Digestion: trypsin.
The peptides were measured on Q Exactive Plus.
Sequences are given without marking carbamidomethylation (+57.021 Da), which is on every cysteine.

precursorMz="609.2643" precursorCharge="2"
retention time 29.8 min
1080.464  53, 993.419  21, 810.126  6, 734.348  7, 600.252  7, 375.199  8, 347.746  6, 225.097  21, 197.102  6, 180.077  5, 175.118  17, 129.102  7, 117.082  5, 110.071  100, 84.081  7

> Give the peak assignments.
y(1) +R = 175.12; y(3) +AE = 375.20; y(6) +MVE = 734.35; y(9) +GSD = 993.42; y(10) +S = 1080.46; b(2) +HS = 225.10; a(2) = 197.10; precursor-H2O 2+ = 600.25; immonium H = 110.07

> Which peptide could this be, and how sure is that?
#1 HSGSDMVEAER: 99%

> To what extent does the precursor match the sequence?
The calculated m/z equals 609.2644; accordingly, the error equals -0.2 ppm.

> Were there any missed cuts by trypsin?
No missed sites.

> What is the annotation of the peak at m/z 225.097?
That's b(2) at m/z 225.097, in other words the first 2 residues (HS), charge 1+.

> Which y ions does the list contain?
y1, y3, y6, y9 and y10.